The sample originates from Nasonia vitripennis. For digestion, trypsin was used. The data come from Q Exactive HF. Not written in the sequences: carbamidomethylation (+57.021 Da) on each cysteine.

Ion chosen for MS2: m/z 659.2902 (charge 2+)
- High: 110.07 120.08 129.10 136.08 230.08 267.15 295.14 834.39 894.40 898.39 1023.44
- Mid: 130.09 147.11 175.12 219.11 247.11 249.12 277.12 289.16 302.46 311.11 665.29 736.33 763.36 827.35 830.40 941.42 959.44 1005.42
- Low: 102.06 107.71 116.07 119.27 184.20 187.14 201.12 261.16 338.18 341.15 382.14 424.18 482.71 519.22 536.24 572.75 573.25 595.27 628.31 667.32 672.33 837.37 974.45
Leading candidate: FFEGTAEQM(ox)NK - 0.99
Modifications: oxidation on M9
Formula: C57H84N14O20S
Monoisotopic mass: 1316.5707 Da
Precursor error: -3.7 ppm
Share of listed intensity explained: 57%
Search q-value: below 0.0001
Precursor neutral mass: 1316.566 Da
Annotation:
| m/z | ion |
|---|---|
| 147.11 | y1 |
| 261.16 | y2 |
| 536.24 | y4 |
| 665.29 | y5 |
| 736.33 | y6 |
| 837.37 | y7 |
| 894.40 | y8 |
| 1023.44 | y9 |
| 295.14 | b2 |
| 424.18 | b3 |
| 129.10 | y1-H2O |
| 130.09 | y1-NH3 |
| 519.22 | y4-NH3 |
| 672.33 | y6-CH4SO |
| 830.40 | y8-CH4SO |
| 959.44 | y9-CH4SO |
| 1005.42 | y9-H2O |
| 267.15 | a2 |
| 249.12 | int FE-CO |
| 277.12 | int FE |
| 102.06 | E immonium |
| 120.08 | F immonium |